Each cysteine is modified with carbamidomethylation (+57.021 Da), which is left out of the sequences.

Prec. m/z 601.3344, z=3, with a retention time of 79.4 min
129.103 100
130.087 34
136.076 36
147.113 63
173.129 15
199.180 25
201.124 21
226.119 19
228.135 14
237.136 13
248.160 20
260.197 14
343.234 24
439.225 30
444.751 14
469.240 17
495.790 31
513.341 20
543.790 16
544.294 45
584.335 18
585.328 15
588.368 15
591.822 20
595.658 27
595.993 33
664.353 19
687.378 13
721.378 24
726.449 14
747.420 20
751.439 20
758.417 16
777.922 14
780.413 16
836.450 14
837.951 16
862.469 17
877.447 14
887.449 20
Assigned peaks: y1 +K at 147.113; y2 +T at 248.160; y5 +LNI at 588.368; y6 +Y at 751.439; y7²⁺ +H at 444.751; y13²⁺ at 780.413; b5 at 585.328; b11²⁺ at 664.353; b12²⁺ +N at 721.378; b13²⁺ +I at 777.922; y1-H2O at 129.103; y1-NH3 at 130.087; y3-H2O at 343.234; y9-H2O²⁺ at 543.790; b2-NH3 at 226.119; prec-NH3³⁺ at 595.658; int. LS-CO at 173.129; int. LS at 201.124; int. LN at 228.135; immonium Y at 136.076; prec-NH3³⁺ iso1 at 595.993
Peptide matches:
1. KNQTILSEHYLNITK (near certain, 99%)
Molecular formula: C80H132N22O25 | Calculated monoisotopic mass: 1800.9734 Da | Error: +4.4 ppm | Source protein: ATP-dependent RNA helicase HCA4 (HCA4, P20448) | Location: 541-555 | Protein's organism: Saccharomyces cerevisiae | Precursor neutral mass: 1800.981 Da | Order taken from the database: K1-N2, Q3-I5, L6-E8

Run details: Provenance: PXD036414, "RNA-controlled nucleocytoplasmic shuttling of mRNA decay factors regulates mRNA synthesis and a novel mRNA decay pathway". Sample origin: Saccharomyces cerevisiae. Sample conditions: treatment: anti-FLAG pull-down (bait Xrn1-FLAG); extract: SDS-PAGE in-gel tryptic digest. Proteolysis: trypsin. Recorded with HCD fragmentation (instrument: Q Exactive).